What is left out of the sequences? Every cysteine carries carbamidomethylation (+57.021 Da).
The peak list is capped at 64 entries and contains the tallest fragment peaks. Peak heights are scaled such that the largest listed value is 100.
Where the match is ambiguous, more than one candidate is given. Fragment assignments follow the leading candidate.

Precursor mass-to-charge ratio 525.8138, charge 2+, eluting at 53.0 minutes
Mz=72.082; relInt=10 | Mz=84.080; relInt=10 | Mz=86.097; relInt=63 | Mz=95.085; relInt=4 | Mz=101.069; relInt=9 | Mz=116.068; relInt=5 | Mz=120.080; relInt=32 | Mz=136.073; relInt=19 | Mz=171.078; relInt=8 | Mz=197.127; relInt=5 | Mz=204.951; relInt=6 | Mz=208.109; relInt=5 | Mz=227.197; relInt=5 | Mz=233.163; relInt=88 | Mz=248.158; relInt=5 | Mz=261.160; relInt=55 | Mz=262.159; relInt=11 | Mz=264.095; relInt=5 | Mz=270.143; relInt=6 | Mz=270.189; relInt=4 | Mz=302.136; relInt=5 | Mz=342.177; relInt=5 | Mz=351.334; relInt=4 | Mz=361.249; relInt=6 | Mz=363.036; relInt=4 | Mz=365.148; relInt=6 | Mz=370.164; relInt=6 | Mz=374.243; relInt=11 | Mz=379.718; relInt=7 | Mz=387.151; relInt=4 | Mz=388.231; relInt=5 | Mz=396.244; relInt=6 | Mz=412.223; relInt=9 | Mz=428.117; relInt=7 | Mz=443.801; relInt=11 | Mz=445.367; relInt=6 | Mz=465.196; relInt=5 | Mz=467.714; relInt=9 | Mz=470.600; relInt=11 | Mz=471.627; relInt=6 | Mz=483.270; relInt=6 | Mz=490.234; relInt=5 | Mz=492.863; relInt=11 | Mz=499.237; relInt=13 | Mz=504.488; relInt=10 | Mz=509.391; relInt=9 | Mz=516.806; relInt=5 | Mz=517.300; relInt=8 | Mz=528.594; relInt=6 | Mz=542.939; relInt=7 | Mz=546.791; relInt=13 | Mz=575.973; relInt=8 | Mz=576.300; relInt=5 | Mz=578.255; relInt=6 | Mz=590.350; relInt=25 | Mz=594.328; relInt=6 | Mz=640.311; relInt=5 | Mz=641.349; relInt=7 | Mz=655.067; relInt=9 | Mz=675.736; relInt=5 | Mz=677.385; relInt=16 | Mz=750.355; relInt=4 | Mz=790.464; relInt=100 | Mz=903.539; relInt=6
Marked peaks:
mz,ion
248.16,y2
361.25,y3
590.35,y5
677.39,y6
790.46,y7
903.54,y8
261.16,b2
374.24,b3
233.16,a2
516.81,precursor-H2O++
517.30,precursor-NH3++
84.08,immonium K-NH3
86.10,immonium L/I
101.07,immonium Q
120.08,immonium F
Likeliest peptide: FILSTQITK (firm)
PTMs: none
Calculated monoisotopic mass: 1049.6121 Da
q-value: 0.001
Source protein: Acylamino-acid-releasing enzyme N-terminal domain-containing protein (L484_000173, W9SFD6)
Residues: 73-81

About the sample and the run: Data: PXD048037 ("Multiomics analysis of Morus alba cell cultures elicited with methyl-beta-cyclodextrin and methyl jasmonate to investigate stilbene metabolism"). The sample analysed here came from Morus alba. Sample conditions: material: suspension culture cells; extract: total protein, phenol extraction, tryptic digest. Digestion was done with trypsin. These are CID spectra acquired on 6550 iFunnel Q-TOF LC/MS.